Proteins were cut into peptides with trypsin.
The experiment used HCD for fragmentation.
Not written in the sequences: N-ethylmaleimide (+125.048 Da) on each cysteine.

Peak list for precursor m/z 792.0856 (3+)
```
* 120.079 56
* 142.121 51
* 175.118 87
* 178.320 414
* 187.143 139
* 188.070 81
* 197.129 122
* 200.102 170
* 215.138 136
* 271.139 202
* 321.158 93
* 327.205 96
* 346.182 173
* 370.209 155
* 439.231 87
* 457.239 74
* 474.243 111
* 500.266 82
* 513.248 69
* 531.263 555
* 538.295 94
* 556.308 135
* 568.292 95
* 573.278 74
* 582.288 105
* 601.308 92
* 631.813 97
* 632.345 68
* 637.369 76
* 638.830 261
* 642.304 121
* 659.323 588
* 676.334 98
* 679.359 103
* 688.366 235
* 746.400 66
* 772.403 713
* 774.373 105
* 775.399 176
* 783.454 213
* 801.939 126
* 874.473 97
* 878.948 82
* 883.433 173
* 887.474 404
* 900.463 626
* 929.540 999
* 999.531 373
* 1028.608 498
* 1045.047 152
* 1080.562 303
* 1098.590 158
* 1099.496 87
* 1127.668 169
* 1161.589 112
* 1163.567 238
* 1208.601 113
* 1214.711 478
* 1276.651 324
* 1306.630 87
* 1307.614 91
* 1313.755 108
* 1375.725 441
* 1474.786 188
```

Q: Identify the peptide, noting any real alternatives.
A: LTASLDPHN(+0.98)GGVLVVQLQGQGGGR
Confidence in the match: fairly confident

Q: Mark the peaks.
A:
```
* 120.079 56 none
* 142.121 51 none
* 175.118 87 y1
* 178.320 414 none
* 187.143 139 a2
* 188.070 81 none
* 197.129 122 b2-H2O
* 200.102 170 none
* 215.138 136 b2
* 271.139 202 none
* 321.158 93 none
* 327.205 96 VVQ internal
* 346.182 173 y4
* 370.209 155 QLQ internal
* 439.231 87 none
* 457.239 74 none
* 474.243 111 y5
* 500.266 82 y10^2
* 513.248 69 none
* 531.263 555 y6
* 538.295 94 none
* 556.308 135 none
* 568.292 95 none
* 573.278 74 b12-H2O^2
* 582.288 105 b12^2
* 601.308 92 b6
* 631.813 97 none
* 632.345 68 none
* 637.369 76 none
* 638.830 261 b13^2
* 642.304 121 y7-NH3
* 659.323 588 y7
* 676.334 98 none
* 679.359 103 b14-H2O^2
* 688.366 235 b14^2
* 746.400 66 none
* 772.403 713 y8
* 774.373 105 none
* 775.399 176 none
* 783.454 213 none
* 801.939 126 b16^2
* 874.473 97 none
* 878.948 82 y18-NH3^2
* 883.433 173 y9-NH3
* 887.474 404 y18^2
* 900.463 626 y9
* 929.540 999 none
* 999.531 373 y10
* 1028.608 498 none
* 1045.047 152 y21^2
* 1080.562 303 y22^2
* 1098.590 158 y11
* 1099.496 87 none
* 1127.668 169 none
* 1161.589 112 none
* 1163.567 238 b12
* 1208.601 113 none
* 1214.711 478 none
* 1276.651 324 b13
* 1306.630 87 none
* 1307.614 91 none
* 1313.755 108 none
* 1375.725 441 b14
* 1474.786 188 b15
```

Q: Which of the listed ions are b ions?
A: b2, b6, b12, b13, b14, b15 and b16.

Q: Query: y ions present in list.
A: y1, y4, y5, y6, y7, y8, y9, y10, y11, y18, y21 and y22.

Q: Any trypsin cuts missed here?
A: There are none.